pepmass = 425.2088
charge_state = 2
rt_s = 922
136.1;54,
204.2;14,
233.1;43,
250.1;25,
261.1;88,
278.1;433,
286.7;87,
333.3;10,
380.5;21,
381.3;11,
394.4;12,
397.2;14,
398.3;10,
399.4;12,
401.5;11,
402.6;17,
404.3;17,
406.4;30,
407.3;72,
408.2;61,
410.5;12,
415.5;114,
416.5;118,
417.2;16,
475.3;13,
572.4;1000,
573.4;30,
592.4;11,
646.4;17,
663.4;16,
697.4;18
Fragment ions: 572.4 y6 | 278.1 b2 | 416.5 p-H2O++ | 261.1 b2-NH3 | 286.7 y6++ | 573.4 y6 isotope | 250.1 a2 | 646.4 b6 | 204.2 y2 | 333.3 y3
Shortlist:
  YNPAAEGK (confidence 0.99)
Modifications: none | Mass error: +0.3 ppm | Share of listed intensity explained: 76% | Cleavages seen: 3 of 7 | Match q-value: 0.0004

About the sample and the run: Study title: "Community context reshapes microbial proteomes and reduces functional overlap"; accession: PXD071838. The proteins had been digested by trypsin. MS2 fragmentation method: CID. Fragments were measured at unit resolution, so match them within 0.5 m/z.